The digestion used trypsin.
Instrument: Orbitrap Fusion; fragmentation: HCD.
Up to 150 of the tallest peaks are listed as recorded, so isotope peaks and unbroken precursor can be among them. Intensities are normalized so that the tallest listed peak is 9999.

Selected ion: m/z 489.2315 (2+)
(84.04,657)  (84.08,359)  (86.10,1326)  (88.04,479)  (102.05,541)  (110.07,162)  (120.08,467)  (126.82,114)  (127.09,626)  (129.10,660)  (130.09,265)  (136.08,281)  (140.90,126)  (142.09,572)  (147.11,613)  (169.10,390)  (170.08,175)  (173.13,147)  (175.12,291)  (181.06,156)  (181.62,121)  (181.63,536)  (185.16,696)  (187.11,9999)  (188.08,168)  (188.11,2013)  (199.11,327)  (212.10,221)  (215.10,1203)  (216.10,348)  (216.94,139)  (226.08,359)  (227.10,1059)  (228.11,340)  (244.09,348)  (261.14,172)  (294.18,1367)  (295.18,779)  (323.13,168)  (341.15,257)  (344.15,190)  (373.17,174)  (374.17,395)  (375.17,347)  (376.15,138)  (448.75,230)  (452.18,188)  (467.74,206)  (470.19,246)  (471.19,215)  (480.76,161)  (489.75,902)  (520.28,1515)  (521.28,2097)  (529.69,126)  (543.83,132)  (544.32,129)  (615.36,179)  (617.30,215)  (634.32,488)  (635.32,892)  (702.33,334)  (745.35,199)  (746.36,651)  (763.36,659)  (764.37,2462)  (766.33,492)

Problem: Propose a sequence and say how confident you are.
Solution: DVENPEFK
Reliability: near certain, 98%

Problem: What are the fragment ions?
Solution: [(84.04, "immonium E-18"), (84.08, "immonium K-17"), (88.04, "a1"), (102.05, "immonium E"), (120.08, "immonium F"), (129.10, "y1-18"), (130.09, "y1-17"), (147.11, "y1"), (187.11, "a2"), (188.11, "a2 13C"), (199.11, "int. PE-28"), (212.10, "int. NP"), (215.10, "b2"), (216.10, "b2 13C"), (226.08, "int. EN-18"), (227.10, "int. PE"), (228.11, "int. PE 13C"), (244.09, "int. EN"), (294.18, "y2"), (323.13, "int. ENP-18"), (341.15, "int. ENP"), (344.15, "b3"), (374.17, "int. PEF"), (520.28, "y4"), (617.30, "y5-17"), (634.32, "y5"), (745.35, "y6-18"), (763.36, "y6")]

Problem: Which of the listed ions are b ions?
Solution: b2 and b3.

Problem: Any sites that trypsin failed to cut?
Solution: No, none.

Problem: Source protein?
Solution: Magnesium-protoporphyrin IX monomethyl ester [oxidative] cyclase, chloroplastic (CRD1, Q9M591), residues 336 to 343.